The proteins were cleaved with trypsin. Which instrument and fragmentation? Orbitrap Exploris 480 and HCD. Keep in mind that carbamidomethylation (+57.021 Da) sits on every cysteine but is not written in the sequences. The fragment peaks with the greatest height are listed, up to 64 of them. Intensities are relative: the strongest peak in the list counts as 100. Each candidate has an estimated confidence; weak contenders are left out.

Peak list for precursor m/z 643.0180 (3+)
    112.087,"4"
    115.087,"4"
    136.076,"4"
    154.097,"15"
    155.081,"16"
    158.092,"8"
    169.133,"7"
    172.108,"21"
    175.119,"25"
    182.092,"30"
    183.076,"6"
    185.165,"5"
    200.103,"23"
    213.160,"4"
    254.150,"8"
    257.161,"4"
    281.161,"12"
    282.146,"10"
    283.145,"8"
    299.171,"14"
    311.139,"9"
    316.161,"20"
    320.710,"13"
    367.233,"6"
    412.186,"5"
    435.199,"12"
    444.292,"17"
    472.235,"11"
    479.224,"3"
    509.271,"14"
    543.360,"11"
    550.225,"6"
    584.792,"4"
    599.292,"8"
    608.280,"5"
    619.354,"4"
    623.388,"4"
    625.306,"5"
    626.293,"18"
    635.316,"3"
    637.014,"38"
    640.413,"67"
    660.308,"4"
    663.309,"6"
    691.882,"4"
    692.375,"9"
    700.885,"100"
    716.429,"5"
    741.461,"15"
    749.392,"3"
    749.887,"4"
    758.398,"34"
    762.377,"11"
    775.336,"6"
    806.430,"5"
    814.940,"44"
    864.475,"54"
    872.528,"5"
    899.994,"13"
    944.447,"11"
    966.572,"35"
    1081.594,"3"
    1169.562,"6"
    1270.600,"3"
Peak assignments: [(175.12, "y1+ +R"), (444.29, "y4+ +GIV"), (543.36, "y5+ +V"), (640.41, "y6+ +P"), (320.71, "y6++"), (741.46, "y7+ +T"), (966.57, "y9+ +PQ"), (1081.59, "y10+ +D"), (619.35, "y11++ +R"), (700.89, "y12++ +Y"), (758.40, "y13++ +D"), (814.94, "y14++ +L"), (864.48, "y15++ +V"), (899.99, "y16++ +A"), (200.10, "b2+ +QA"), (299.17, "b3+ +V"), (158.09, "y1-NH3+"), (257.16, "y2-NH3+"), (623.39, "y6-NH3+"), (691.88, "y12-H2O++"), (692.38, "y12-NH3++"), (749.39, "y13-H2O++"), (749.89, "y13-NH3++"), (806.43, "y14-NH3++"), (182.09, "b2-H2O+"), (183.08, "b2-NH3+"), (281.16, "b3-H2O+"), (282.15, "b3-NH3+"), (509.27, "b5-H2O+"), (944.45, "b8-NH3+"), (472.24, "b8-H2O++"), (1169.56, "b10-NH3+"), (584.79, "b10-H2O++"), (1270.60, "b11-NH3+"), (635.32, "b11-H2O++"), (762.38, "b14-NH3++"), (172.11, "a2+"), (637.01, "parent-H2O+++"), (185.17, "VL-CO internal"), (213.16, "VL internal"), (254.15, "PVG internal"), (367.23, "PVGI internal"), (435.20, "DYR internal"), (550.23, "DYRD internal"), (112.09, "immonium R-NH3"), (136.08, "immonium Y")]
Potential peptides:
- QAVLDYRDPQTPVGIVR - very strong, 99%
Calculated monoisotopic mass: 1926.0323 Da; Precursor mass error: -0.1 ppm; Cleavages seen: 13 of 16; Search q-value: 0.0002